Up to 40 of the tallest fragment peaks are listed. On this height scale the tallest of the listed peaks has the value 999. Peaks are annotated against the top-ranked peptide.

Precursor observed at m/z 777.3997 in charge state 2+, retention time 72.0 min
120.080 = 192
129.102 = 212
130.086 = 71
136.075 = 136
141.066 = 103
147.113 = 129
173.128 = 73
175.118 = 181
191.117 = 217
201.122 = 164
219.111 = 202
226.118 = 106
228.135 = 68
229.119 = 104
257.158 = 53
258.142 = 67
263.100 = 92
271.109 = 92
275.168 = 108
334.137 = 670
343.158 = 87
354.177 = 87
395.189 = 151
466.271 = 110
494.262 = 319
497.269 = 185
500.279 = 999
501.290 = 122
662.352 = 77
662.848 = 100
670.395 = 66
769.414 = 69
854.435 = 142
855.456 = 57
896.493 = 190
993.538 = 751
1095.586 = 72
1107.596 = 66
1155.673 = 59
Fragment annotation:
y1 +K 147.113
y2 +Q 275.168
y4 +PQ 500.279
y6 +AV 670.395
y8 +PE 896.493
y9 +P 993.538
y9^2 497.269
y10 +N 1107.596
b2 +AF 219.111
b3 +D 334.137
y1-H2O 129.102
y1-NH3 130.086
y2-H2O 257.158
y2-NH3 258.142
a2 191.117
int. DL-CO 201.122
int. PQ 226.118
int. LN 228.135
int. DL 229.119
int. FD 263.100
int. DLN 343.158
int. PQQ 354.177
int. PPEA 395.189
int. PPEAV 494.262
imm. F 120.080
What it could be:
1. AFDLNPPEAVPQQK (prob. 99%)
Modifications: none
Calculated monoisotopic mass: 1552.7886 Da
Precursor mass error: -2.4 ppm
Explained intensity: 79%
Backbone bonds with an ion: 9 of 13
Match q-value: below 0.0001
Protein: Phosphoglucomutase 2 (Pgm2, F7FLB2)
Protein's organism: Rattus norvegicus

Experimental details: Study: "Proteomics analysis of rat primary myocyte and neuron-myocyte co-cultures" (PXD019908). organism=Rattus norvegicus. Proteolysis: trypsin. Spectrometer: Q Exactive.